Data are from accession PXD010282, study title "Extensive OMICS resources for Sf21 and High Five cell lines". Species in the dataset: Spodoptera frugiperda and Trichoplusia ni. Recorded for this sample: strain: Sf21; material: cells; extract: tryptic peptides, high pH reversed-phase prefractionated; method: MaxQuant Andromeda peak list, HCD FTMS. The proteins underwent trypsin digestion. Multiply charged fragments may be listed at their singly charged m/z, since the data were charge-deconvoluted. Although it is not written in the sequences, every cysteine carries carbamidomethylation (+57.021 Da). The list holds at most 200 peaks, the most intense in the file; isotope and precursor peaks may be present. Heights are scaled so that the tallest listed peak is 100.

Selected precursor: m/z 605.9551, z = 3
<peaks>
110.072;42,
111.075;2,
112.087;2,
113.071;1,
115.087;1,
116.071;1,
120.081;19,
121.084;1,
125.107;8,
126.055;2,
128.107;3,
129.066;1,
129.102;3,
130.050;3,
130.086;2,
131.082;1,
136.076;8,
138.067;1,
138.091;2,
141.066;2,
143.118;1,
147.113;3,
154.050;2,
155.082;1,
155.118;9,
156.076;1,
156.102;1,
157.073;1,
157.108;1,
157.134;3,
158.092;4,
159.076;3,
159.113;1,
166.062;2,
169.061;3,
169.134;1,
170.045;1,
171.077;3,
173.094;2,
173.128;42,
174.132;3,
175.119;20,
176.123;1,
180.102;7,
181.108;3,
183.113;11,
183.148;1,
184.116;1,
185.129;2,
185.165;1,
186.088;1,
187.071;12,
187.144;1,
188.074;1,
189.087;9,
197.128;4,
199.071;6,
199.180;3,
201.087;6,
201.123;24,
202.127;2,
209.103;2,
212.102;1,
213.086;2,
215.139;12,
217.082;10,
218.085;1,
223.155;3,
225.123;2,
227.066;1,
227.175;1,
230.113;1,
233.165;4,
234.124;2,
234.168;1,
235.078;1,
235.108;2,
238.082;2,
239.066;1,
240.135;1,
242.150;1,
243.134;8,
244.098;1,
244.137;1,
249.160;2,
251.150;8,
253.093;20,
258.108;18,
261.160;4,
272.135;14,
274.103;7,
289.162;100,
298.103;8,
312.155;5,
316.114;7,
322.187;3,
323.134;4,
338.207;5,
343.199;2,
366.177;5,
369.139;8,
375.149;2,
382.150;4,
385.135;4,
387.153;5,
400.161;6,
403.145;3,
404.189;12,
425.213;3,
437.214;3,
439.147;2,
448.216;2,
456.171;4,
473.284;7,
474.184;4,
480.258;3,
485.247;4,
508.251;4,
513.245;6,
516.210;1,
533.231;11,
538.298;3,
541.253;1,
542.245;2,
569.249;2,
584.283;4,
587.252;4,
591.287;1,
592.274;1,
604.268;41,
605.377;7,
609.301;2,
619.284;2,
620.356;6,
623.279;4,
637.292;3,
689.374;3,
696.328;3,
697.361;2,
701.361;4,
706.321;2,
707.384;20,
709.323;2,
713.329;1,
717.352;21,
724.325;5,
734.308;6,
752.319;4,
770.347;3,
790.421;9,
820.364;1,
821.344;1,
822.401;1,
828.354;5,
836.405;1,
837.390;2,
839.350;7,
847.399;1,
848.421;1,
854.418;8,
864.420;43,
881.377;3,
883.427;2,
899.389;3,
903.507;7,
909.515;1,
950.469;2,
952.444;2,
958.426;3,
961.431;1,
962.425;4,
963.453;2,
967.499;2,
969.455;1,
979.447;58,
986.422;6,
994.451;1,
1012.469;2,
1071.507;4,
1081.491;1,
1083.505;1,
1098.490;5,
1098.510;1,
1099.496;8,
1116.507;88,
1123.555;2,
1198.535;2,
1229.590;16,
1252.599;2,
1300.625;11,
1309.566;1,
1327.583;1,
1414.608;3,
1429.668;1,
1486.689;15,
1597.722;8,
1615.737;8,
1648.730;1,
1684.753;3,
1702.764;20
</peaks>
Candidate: LSEGEALHDFIAEDNR - 99%
Modifications: none; Chemical formula: C77H118N22O29; Calculated mass: 1814.8435 Da; Precursor error: -0.0 ppm; Matched intensity: 69%; Bond coverage: 15 of 15; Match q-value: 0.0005; Precursor neutral mass: 1814.843 Da
Identified fragments:
* 289.162 = y2
* 1116.507 = y9
* 979.447 = y8
* 864.420 = y7
* 173.128 = a2
* 110.072 = Imm-H
* 604.268 = y5
* 201.123 = b2
* 717.352 = y6
* 175.119 = y1
* 253.093 = internal HD
* 1702.764 = y15
* 120.081 = Imm-F
* 258.108 = internal GEA
* 1229.590 = y10
* 1486.689 = y13
* 272.135 = y2-NH3
* 404.189 = y3
* 187.071 = internal EG
* 1300.625 = y11
* 183.113 = b2-H2O
* 533.231 = y4
* 217.082 = internal SE
* 189.087 = internal SE-CO
* 1615.737 = y14
* 298.103 = internal EGE-H2O
* 1099.496 = b10
* 1597.722 = y14-H2O
* 251.150 = internal LH
* 316.114 = internal EGE
* 274.103 = internal SEG
* 201.087 = internal EA
* 400.161 = internal HDF
* 513.245 = internal LHDF
* 199.071 = internal SE-H2O
* 312.155 = b3-H2O
* 366.177 = internal LHD
* 387.153 = internal EGEA
* 1098.490 = y9-H2O
* 158.092 = y1-NH3
* 233.165 = internal FI-CO
* 261.160 = internal FI
* 1071.507 = a10
* 962.425 = y8-NH3
* 437.214 = internal ALHD
* 1684.753 = y15-H2O
* 174.132 = a2 isotope
* 403.145 = internal SEGE
* 169.061 = internal EG-H2O
* 157.134 = internal AL-CO
* 159.076 = internal EG-CO
* 322.187 = internal ALH
* 223.155 = internal LH-CO
* 952.444 = b9
* 112.087 = Imm-R-NH3
* 111.075 = Imm-H isotope
* 185.129 = internal AL
* 202.127 = b2 isotope
* 121.084 = Imm-F isotope
* 1429.668 = y12
* 847.399 = y7-NH3
* 176.123 = y1 isotope
* 541.253 = b10-H2O++
* 961.431 = y8-H2O
* 157.108 = y1-H2O
* 234.168 = internal FI-CO isotope
* 218.085 = internal SE isotope
* 188.074 = internal EG isotope
* 1081.491 = b10-H2O
* 184.116 = b2-H2O isotope